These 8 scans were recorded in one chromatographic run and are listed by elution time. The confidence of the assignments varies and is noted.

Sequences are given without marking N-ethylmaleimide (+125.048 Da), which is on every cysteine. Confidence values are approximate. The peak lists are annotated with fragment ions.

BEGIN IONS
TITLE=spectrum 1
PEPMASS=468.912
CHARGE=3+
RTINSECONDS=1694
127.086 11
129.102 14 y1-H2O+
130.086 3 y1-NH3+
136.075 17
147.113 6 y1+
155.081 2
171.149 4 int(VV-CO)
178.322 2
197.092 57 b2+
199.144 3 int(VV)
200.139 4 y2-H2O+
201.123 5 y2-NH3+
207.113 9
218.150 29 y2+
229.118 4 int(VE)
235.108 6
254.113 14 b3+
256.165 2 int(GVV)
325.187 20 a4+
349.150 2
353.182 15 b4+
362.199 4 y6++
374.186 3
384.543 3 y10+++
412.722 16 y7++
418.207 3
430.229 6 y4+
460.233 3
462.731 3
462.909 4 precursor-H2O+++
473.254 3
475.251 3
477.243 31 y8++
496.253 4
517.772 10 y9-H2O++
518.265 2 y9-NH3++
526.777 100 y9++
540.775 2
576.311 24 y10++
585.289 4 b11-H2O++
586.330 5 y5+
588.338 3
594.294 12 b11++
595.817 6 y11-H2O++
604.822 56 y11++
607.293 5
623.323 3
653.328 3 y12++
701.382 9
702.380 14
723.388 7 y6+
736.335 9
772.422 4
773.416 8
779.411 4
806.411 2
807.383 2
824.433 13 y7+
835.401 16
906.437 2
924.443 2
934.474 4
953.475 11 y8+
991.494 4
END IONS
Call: VN[-17.0265]GVVETHRPDAK
Conf.: 75%

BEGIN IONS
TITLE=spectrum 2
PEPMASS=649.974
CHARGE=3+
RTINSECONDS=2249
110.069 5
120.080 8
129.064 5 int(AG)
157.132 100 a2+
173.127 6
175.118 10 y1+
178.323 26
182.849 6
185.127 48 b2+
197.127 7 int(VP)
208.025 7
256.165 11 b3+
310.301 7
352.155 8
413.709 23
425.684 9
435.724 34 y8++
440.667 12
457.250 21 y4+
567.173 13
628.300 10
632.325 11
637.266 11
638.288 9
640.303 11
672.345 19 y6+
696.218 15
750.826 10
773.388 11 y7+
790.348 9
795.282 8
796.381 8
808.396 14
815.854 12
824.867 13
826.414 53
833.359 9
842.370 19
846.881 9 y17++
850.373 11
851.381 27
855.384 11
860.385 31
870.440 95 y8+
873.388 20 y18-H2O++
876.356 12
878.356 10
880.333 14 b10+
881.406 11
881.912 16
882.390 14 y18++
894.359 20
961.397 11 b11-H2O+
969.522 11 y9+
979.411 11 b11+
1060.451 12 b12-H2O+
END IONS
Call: ALAGGEGGNEVVPTSQGPQR and an aluminium ion in place of three protons (+23.958 Da), position not fixed by the fragments
Conf.: 40%

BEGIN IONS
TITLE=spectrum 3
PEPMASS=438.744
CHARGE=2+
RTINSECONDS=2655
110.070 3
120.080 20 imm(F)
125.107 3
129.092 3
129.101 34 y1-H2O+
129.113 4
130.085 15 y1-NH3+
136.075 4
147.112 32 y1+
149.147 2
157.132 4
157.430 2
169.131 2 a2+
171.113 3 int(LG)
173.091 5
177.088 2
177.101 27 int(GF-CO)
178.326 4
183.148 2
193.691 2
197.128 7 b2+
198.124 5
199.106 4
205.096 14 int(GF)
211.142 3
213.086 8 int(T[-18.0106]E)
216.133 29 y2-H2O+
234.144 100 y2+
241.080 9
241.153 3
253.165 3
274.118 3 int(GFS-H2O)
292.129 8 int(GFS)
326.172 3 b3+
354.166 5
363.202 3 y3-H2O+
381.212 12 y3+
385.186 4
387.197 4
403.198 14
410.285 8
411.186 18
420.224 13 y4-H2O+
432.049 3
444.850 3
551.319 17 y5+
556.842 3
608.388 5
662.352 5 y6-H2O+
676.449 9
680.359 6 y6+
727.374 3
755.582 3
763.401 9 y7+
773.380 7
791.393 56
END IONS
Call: LT[-18.0106]ELGFSK
Conf.: 80%
Close rivals: LTELGFS[-18.0106]K (5%)

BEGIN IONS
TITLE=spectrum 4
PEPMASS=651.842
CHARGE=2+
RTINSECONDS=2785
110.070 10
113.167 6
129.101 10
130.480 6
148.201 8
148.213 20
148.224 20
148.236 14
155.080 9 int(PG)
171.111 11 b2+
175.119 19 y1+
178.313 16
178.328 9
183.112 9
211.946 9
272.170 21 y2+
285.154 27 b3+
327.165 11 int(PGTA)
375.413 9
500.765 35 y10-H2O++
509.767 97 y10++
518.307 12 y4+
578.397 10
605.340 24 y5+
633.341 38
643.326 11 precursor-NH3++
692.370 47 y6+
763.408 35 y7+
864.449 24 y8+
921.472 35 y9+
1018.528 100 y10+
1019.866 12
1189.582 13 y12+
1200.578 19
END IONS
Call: LGNPGTASSFVPR
Conf.: 99%
Formula: C57H91N17O18
Monoisotopic mass: 1301.6728 Da
Matched intensity: 70%

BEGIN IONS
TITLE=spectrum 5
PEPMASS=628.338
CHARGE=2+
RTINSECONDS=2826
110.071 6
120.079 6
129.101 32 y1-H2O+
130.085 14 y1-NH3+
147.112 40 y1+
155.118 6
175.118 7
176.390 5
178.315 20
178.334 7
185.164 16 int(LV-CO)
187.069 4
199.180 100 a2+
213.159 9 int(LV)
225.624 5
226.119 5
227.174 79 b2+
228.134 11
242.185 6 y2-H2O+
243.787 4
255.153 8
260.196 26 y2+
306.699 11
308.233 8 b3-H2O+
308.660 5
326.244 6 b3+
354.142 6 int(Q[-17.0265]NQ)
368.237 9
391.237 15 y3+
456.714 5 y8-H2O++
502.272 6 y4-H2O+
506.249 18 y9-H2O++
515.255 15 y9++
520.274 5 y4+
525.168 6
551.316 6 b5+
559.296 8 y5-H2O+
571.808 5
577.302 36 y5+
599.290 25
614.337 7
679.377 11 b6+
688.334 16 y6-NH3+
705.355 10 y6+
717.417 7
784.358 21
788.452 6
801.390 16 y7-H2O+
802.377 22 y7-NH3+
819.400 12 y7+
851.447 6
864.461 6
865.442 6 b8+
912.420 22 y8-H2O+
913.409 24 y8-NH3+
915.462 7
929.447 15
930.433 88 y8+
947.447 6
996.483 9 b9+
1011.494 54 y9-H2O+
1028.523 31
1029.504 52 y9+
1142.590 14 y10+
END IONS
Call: LLVQ[-17.0265]NQGEMLK
Conf.: 65%
Close rivals: LLVQN[-17.0265]QGEMLK (5%)

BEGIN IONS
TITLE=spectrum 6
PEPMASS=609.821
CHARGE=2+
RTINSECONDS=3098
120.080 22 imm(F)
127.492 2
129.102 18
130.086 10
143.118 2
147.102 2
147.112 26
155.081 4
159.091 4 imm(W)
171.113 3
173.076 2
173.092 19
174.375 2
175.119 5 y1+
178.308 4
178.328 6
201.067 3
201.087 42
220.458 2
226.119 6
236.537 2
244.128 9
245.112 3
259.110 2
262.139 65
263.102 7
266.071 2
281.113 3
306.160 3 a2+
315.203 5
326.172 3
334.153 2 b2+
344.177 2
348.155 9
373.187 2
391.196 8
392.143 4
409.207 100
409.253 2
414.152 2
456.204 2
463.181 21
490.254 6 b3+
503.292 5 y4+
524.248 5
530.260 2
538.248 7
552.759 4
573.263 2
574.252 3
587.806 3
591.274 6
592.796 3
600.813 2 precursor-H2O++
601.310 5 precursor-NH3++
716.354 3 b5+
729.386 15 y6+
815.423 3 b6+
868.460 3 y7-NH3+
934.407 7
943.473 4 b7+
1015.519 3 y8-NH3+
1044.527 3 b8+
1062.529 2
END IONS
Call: WFRPEVQTR
Conf.: 70%

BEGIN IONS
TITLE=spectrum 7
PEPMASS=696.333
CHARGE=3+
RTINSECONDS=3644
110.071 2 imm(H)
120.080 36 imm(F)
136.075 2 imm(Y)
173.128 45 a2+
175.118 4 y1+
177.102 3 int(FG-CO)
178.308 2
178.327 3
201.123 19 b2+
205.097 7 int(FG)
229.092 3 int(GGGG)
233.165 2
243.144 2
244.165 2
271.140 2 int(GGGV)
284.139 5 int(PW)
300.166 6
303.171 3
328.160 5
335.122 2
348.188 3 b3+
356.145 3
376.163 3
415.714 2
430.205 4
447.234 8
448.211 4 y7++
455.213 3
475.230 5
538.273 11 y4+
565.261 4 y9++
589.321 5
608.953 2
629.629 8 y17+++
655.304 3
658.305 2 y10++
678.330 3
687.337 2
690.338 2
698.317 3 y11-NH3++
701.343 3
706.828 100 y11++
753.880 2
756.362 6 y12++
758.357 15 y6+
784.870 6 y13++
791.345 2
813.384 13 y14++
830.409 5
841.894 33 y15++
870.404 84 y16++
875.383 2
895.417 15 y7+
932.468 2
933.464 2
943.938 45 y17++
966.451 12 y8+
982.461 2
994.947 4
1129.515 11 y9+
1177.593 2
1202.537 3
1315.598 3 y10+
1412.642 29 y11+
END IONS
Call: SLFGGGGVPWYAHGYPHER
Conf.: 99%
Formula: C98H131N27O25
Monoisotopic mass: 2085.9809 Da
Matched intensity: 84%
Source protein: BY PROTMAP: gi|472584465|gb|EMS22059.1| apoptosis regulator [Rhodosporidium toruloides NP11] gi|647395195|emb|CDR36437.1| RHTO0S02e02102g1_1 [Rhodosporidium toruloides] (FGENESH: predicted gene_17.145, A0A0K3CVT2)

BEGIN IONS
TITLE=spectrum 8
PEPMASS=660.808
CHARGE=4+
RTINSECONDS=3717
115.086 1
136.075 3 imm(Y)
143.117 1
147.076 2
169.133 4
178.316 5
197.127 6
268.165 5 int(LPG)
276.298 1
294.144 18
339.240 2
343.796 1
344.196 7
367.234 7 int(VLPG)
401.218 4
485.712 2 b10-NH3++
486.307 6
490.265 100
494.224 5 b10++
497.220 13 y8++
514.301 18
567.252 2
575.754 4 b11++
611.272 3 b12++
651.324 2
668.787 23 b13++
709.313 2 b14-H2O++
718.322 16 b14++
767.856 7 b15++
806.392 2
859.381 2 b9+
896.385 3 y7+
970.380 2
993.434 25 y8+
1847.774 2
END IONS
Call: QGHHGDVGAQYADVVLPGCAYTEK
Conf.: 90%
Formula: C115H170N32O38S
Monoisotopic mass: 2639.2075 Da
Matched intensity: 39%

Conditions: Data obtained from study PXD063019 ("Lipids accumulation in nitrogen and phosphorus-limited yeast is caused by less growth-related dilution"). The study covers Yarrowia lipolytica and Rhodotorula toruloides. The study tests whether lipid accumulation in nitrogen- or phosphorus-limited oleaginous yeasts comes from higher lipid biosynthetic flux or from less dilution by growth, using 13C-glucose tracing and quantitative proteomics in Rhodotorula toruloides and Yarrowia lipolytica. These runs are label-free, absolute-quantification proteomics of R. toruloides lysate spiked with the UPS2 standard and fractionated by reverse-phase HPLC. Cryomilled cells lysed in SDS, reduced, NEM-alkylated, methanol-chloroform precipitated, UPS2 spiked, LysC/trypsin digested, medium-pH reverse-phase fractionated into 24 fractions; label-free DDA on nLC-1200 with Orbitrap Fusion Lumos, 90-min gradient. Experimental condition: strain: IFO0880; material: cells; method: label-free data-dependent acquisition, Orbitrap Fusion Lumos. Proteolytic enzyme: trypsin. The fragments were produced by HCD.